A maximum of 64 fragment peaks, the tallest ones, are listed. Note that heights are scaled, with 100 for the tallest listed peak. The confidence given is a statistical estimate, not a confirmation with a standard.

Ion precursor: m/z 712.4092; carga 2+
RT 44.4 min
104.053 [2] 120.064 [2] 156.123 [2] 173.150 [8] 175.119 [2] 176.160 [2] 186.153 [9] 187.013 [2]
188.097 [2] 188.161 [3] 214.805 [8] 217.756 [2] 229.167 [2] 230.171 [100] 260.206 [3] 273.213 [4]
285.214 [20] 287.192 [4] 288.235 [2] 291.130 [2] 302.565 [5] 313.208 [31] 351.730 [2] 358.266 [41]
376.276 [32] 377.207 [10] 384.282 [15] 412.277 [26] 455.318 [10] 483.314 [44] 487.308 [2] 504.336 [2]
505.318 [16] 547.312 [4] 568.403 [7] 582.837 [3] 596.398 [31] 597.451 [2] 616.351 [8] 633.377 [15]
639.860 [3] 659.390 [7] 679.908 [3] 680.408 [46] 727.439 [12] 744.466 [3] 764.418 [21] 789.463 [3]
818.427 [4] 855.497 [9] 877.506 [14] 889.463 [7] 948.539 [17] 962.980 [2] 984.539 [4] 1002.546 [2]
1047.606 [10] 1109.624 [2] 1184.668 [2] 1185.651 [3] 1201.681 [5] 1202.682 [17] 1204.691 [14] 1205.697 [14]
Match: (+229.16)-M(+15.99)VALMQEK(+229.16)
Conf.: very strong, 99%
Calculated mass: 1422.7980 Da; Precursor mass error: +4.1 ppm; Share of listed intensity explained: 65%; Neutral mass: 1422.804 Da; Order not fixed by the main ion series: none
Assignments:
Imm-M 104.053
whole tag 230.171
y1-H2O 358.266
y1 376.276
b1 377.207
b2-CH4SO 412.277
b3-CH4SO 483.314
y2-H2O 487.308
y2 505.318
b3 547.312
b4-CH4SO 596.398
y3-NH3 616.351
y3 633.377
p-CH4SO++ 680.408
b5-CH4SO 727.439
y4 764.418
b6-CH4SO 855.497
y5 877.506
y6 948.539
b7-CH4SO 984.539
y7 1047.606

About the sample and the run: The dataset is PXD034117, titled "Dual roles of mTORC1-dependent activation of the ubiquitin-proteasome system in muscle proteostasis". Sample: Mus musculus. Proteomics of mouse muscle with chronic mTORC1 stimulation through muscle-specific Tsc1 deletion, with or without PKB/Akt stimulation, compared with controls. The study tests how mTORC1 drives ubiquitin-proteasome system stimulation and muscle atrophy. Sample details: material: skeletal muscle. The digestion used trypsin. Instrument = Q Exactive HF.